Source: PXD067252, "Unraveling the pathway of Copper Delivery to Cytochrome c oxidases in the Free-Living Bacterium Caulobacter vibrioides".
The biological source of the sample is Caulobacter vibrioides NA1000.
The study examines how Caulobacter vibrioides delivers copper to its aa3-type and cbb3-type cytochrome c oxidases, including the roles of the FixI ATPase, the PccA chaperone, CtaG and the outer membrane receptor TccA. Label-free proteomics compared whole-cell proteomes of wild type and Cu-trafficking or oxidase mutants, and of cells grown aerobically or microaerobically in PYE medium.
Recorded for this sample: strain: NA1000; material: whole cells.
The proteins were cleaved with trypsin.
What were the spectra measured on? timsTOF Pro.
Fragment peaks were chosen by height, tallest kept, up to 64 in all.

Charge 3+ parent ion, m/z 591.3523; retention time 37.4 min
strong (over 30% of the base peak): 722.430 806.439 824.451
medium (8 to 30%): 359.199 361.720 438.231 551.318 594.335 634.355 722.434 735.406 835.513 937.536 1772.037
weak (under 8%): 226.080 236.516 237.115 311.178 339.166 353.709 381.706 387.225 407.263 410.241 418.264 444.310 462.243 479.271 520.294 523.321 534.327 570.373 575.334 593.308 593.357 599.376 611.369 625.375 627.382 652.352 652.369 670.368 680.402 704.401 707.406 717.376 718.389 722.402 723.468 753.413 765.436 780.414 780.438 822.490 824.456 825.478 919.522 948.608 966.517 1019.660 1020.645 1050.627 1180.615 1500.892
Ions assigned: 722.430 y7 | 824.451 b8 | 806.439 b8-H2O | 735.406 b7-H2O | 937.536 b9 | 438.231 b4 | 551.318 b5 | 361.720 y7++ | 835.513 y8 | 1772.037 precursor | 634.355 b6-H2O | 753.413 b7 | 339.166 b3 | 625.375 y6 | 948.608 y9 | 226.080 b2 | 1050.627 b10 | 418.264 y8++ | 479.271 internal-PGRPA | 652.369 b6 | 387.225 internal-ITTA | 919.522 b9-H2O | 410.241 a4 | 523.321 a5 | 822.490 y16++ | 611.369 y12++
Assignment: QD(-18.01)IVITTALIPGRPAPK
Estimated probability: 0.85
Other possibilities: none of these, probability 0.15
Modifications: dehydration on D2 | Elemental formula: C81H138N22O22 | Error: -0.3 ppm | Share of listed intensity explained: 78% | Cleavages seen: 11 of 16 | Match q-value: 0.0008 | Organism: Caulobacter vibrioides